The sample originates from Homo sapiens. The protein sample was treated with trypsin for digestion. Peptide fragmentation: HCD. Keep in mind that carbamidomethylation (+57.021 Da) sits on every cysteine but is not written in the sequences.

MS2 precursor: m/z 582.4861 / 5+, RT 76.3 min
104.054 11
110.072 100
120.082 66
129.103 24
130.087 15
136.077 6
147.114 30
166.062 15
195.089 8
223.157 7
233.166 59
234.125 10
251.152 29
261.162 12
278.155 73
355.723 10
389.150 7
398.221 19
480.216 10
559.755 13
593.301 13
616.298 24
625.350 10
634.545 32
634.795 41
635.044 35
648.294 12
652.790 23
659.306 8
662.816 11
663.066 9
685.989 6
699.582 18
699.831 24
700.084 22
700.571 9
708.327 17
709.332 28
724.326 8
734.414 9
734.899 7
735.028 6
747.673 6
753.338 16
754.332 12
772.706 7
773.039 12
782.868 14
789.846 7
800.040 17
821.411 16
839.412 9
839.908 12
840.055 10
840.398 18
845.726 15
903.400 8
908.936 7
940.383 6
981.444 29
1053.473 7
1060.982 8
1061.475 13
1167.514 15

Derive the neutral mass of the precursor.
2907.394 Da, obtained as 5 × (m/z − 1.00728).

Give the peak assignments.
110.072 -> imm H; 278.155 -> y2; 120.082 -> imm F; 233.166 -> a2; 147.114 -> y1; 981.444 -> y8; 251.152 -> internal-IH; 616.298 -> y10(2+); 129.103 -> y1-18; 398.221 -> internal-FIH; 800.040 -> y21(3+); 708.327 -> y6; 821.411 -> y7; 130.087 -> y1-17; 845.726 -> y22(3+); 593.301 -> y5; 559.755 -> y9(2+); 773.039 -> b20(3+) iso1; 839.908 -> b15(2+) iso1; 261.162 -> b2; 104.054 -> imm M; 480.216 -> y4; 625.350 -> b6; 839.412 -> b15(2+); 724.326 -> y18(3+); 195.089 -> internal-HG; 772.706 -> b20(3+); 223.157 -> internal-IH-28; 389.150 -> internal-CID; 136.077 -> imm Y

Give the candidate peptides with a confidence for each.
LFIHGGLAGDRFYDDLHCIDISDMK
ID confidence: high

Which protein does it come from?
Rab9 effector protein with kelch motifs (RABEPK, Q7Z6M1), residues 205 to 229.

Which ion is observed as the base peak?
The peak at m/z 110.072 comes from imm H, that is, the immonium ion of histidine.

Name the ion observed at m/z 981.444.
m/z 981.444 is due to y8, that is, the last 8 residues (CIDISDMK), charge 1+.

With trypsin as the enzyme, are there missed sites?
1 (after R11).